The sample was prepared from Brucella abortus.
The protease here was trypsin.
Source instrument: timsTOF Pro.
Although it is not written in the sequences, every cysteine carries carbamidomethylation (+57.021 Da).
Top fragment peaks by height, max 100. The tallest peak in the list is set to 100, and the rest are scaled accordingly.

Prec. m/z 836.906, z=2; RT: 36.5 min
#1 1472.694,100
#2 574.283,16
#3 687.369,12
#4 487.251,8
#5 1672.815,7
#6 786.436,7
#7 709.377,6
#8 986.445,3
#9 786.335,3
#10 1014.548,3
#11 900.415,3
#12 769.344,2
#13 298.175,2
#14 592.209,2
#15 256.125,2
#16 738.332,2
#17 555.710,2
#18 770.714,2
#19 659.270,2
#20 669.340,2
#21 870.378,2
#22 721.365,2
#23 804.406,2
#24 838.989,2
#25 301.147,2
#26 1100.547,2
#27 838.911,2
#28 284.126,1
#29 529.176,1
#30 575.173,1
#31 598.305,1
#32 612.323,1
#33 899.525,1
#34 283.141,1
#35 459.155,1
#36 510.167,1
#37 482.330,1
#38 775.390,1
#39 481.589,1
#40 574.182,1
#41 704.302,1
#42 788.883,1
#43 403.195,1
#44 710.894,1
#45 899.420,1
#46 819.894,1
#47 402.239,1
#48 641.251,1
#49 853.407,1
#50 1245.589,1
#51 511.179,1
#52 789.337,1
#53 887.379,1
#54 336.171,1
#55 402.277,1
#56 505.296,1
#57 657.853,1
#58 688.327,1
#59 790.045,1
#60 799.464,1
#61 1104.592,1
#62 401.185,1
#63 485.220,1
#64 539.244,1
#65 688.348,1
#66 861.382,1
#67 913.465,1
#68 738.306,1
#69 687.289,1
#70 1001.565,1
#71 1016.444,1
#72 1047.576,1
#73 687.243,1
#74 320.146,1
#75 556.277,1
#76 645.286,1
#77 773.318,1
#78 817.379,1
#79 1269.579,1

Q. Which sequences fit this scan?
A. VTPMDDDLVISPADGK
P(correct): 99%

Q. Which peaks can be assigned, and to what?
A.
1472.694: y14+
574.283: y6+
687.369: y7+
487.251: y5+
1672.815: precursor+
786.436: y8+
986.445: b9+
1014.548: y10+
298.175: b3+
659.270: b6+
301.147: y3-H2O+
284.126: int PAD
899.525: y9+
459.155: int PMDD
574.182: int PMDDD
887.379: b8+
688.327: y13++
556.277: y6-H2O+

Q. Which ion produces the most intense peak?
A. The ion y14+ gives the peak at m/z 1472.694; it corresponds to the last 14 residues (PMDDDLVISPADGK), charge 1+.

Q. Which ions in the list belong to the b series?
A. b3, b6, b8 and b9.

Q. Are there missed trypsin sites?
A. No missed sites.